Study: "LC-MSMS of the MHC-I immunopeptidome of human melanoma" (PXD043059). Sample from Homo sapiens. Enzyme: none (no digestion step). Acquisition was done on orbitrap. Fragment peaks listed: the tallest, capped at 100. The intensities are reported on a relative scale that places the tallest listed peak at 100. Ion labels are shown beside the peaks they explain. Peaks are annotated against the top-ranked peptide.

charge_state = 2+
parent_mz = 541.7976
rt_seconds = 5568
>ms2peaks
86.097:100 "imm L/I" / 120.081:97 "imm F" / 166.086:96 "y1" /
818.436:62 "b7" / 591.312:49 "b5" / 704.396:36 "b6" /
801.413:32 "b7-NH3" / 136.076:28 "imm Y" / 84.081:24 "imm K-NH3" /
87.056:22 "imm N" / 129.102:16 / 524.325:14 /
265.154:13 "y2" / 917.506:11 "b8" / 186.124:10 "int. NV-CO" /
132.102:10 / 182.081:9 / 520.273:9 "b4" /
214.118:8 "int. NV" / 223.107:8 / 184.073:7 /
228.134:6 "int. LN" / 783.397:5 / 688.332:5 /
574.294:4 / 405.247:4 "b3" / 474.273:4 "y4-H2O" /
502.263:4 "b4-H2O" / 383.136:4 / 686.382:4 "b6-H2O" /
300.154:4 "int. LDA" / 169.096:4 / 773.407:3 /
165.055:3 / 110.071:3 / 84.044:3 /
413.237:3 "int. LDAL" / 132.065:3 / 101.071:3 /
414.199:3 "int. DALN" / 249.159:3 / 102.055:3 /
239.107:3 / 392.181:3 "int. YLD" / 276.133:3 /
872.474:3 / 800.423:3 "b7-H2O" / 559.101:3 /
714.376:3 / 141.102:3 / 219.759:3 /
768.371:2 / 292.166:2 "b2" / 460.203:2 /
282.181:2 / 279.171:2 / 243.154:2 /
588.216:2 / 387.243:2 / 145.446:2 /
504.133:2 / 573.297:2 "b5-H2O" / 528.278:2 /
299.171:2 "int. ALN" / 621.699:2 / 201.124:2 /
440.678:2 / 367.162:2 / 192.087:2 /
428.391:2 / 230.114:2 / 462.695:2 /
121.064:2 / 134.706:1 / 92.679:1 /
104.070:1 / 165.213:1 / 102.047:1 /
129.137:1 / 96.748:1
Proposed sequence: KYLDALNVF (confidence 99%)
Modified residues: none; Elemental formula: C52H79N11O14; Mass error: -0.1 ppm; Precursor neutral mass: 1081.581 Da